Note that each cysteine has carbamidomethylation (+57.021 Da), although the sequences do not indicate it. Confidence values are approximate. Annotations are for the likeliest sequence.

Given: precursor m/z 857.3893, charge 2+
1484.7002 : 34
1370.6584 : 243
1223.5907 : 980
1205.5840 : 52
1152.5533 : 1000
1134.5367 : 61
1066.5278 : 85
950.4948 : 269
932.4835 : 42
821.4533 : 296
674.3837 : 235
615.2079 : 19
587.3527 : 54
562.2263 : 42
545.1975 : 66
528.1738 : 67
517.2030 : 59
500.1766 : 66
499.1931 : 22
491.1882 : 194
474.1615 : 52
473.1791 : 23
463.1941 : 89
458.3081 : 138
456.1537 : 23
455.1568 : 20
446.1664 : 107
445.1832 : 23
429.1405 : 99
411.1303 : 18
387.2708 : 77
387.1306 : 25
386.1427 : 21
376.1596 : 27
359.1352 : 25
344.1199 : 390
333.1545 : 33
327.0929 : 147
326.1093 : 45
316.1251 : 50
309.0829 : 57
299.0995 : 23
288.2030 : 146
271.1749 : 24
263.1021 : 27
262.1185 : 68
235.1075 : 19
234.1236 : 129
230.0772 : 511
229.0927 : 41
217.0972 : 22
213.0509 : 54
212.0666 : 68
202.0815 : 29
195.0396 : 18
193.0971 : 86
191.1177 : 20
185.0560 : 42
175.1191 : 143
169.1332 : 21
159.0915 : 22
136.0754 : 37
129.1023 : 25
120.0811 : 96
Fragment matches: 120.0811 F immonium, 175.1191 y1, 202.0815 a2, 212.0666 b2-H2O, 213.0509 b2-NH3, 217.0972 internal FS-H2O, 229.0927 internal NN, 230.0772 b2, 234.1236 internal NF-CO, 235.1075 internal FS, 262.1185 internal NF, 271.1749 y2-NH3, 288.2030 y2, 316.1251 a3, 326.1093 b3-H2O, 327.0929 b3-NH3, 333.1545 internal NFA, 344.1199 b3, 376.1596 internal NNF, 387.2708 y3, 458.3081 y4, 463.1941 a4, 473.1791 b4-H2O, 474.1615 b4-NH3, 491.1882 b4, 545.1975 b5-NH3, 562.2263 b5, 587.3527 y5, 674.3837 y6, 821.4533 y7, 932.4835 y8-H2O, 950.4948 y8, 1134.5367 y10-H2O, 1152.5533 y10, 1205.5840 y11-H2O, 1223.5907 y11, 1370.6584 y12, 1484.7002 y13
ID: DNNFASDEFSEAVLR
Confidence in the match: confident, 99%
Modifications: none
Molecular formula: C73H108N20O28
Error: -0.1 ppm
Share of listed intensity explained: 85%

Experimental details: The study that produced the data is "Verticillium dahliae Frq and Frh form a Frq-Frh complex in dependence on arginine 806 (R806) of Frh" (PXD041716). Species sampled: Verticillium dahliae JR2. Sample conditions: strain: JR2; material: mycelium; medium: simulated xylem medium; time: 2 days; extract: GFP pull-down eluate. The enzyme used for digestion was trypsin. Spectrometer: Q Exactive HF. The peak lists were processed by MaxQuant, which moves fragments of known charge to their 1+ m/z.